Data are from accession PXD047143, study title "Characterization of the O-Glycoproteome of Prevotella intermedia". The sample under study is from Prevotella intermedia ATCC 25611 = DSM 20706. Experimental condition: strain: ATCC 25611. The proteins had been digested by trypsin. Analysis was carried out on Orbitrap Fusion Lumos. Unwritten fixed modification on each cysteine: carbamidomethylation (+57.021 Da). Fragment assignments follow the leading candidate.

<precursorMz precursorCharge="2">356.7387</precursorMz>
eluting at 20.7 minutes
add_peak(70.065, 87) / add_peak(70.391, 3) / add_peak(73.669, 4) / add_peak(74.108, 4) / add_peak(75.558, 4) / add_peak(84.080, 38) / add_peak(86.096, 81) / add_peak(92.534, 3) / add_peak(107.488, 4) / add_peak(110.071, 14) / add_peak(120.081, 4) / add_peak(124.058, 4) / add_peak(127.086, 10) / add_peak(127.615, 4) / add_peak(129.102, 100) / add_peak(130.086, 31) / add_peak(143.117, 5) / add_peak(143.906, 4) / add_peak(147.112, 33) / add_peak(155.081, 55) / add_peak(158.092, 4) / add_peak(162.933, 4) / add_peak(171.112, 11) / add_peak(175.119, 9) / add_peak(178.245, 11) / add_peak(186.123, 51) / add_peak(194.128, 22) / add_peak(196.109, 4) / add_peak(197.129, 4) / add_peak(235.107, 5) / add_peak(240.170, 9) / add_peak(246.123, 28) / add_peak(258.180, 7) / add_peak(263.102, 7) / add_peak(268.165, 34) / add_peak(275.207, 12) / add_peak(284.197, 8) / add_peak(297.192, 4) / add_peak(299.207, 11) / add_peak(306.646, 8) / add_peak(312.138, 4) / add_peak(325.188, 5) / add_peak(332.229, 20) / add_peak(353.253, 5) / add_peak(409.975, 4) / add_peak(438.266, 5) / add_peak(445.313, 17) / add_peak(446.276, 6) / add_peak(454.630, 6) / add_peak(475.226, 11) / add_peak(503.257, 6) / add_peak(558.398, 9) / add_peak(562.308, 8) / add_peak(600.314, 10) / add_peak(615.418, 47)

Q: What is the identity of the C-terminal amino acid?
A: K, that is, lysine.

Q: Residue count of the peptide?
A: Number of residues: 7.

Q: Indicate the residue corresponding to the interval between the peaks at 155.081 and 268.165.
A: The peaks are 113.084 apart, matching leucine or isoleucine (L/I) with residue mass 113.084.

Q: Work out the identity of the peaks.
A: y1 at 147.112 | y2 at 275.207 | y3 at 332.229 | y4 at 445.313 | y5 at 558.398 | y6 at 615.418 | b2 at 155.081 | b3 at 268.165 | b5 at 438.266 | y1-H2O at 129.102 | y1-NH3 at 130.086 | y2-NH3 at 258.180 | a2 at 127.086 | a3 at 240.170 | int GL-CO at 143.117 | int GL at 171.112 | int GK at 186.123 | int GLL at 284.197 | int LGK at 299.207 | immonium P at 70.065 | immonium K-NH3 at 84.080 | immonium L/I at 86.096

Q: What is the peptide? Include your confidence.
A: PGLLGKK
Match confidence: 99%

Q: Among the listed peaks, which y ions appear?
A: y1, y2, y3, y4, y5 and y6.

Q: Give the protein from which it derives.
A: Large ribosomal subunit protein uL3 (rplC, A0A0S3UJT6), residues 2 to 8.

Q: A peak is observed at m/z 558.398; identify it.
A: The peak at m/z 558.398 comes from y5, that is, the last 5 residues (LLGKK), charge 1+.

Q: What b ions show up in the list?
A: b2, b3 and b5.